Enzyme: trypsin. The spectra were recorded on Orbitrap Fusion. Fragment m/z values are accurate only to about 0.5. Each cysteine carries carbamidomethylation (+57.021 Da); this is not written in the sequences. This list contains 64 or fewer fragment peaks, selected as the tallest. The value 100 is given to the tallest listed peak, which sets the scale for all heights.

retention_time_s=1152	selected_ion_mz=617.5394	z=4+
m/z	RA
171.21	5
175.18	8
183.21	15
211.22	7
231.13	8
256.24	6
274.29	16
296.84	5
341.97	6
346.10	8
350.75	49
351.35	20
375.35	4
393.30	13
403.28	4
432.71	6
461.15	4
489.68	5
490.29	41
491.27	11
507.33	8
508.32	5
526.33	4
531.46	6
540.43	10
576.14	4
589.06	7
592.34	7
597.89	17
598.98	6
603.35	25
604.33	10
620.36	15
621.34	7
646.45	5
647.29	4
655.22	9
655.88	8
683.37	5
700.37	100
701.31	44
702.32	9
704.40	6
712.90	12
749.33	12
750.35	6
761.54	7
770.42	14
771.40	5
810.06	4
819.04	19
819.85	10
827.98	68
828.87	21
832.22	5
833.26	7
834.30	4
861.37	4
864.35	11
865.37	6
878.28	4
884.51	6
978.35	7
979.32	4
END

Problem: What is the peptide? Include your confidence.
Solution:
  RVHNIEDNTDDDDDLPLSEVR	0.99

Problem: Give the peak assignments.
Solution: 175.18: y1, 274.29: y2, 403.28: y3, 490.29: y4, 603.35: y5, 700.37: y6, 350.75: y6(2+), 393.30: b3, 507.33: b4, 620.36: b5, 749.33: b6, 864.35: b7, 432.71: b7(2+), 540.43: b9(2+), 597.89: b10(2+), 655.22: b11(2+), 712.90: b12(2+), 770.42: b13(2+), 827.98: b14(2+), 884.51: b15(2+), 819.04: b14-H2O(2+), 592.34: a5, 491.27: y4 13C, 604.33: y5 13C, 621.34: b5 13C, 701.31: y6 13C, 750.35: b6 13C, 865.37: b7 13C

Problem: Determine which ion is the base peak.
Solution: m/z: 700.37 | Ion: y6 | Description: the last 6 residues (PLSEVR), charge 1+

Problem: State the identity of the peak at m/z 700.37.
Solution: What appears at m/z 700.37 is y6, namely the last 6 residues (PLSEVR), charge 1+.

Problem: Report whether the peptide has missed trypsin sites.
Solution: 1, after R1.